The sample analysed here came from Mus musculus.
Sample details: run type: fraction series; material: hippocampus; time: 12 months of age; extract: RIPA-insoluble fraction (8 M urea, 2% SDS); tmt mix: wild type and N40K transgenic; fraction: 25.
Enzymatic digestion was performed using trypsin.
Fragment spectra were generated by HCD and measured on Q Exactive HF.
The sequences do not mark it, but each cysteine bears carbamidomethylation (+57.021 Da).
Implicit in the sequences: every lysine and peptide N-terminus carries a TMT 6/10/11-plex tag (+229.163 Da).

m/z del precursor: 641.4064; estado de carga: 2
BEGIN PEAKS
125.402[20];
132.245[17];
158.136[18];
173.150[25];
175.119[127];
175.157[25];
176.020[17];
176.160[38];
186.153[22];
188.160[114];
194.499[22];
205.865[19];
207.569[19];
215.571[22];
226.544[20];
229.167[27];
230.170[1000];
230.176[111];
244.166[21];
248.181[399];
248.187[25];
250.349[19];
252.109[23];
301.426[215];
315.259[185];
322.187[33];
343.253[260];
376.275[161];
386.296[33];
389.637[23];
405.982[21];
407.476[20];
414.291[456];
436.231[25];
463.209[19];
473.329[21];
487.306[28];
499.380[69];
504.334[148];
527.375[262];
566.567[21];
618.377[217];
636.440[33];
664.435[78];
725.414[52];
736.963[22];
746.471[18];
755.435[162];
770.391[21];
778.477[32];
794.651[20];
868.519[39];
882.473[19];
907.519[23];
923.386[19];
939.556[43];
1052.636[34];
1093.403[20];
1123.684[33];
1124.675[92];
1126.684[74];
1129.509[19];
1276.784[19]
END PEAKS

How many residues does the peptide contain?
7 residues in total.

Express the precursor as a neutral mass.
Subtract 1.00728 from the m/z and multiply the result by 2: 1280.798 Da.

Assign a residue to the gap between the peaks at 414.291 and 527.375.
Spacing 113.084 -> leucine or isoleucine (L/I), residue mass 113.084.

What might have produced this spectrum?
IALHNQK (99%)

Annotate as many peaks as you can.
376.275  y1
504.334  y2
618.377  y3
755.435  y4
868.519  y5
939.556  y6
343.253  b1
414.291  b2
527.375  b3
664.435  b4
778.477  b5
487.306  y2-NH3
315.259  a1
386.296  a2
499.380  a3
636.440  a4
252.109  int(HN)
322.187  int(ALH)
436.231  int(ALHN)
230.170  intact tag

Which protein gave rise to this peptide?
CREB-regulated transcription coactivator 1 (Crtc1, Q68ED7), residues 14 to 20.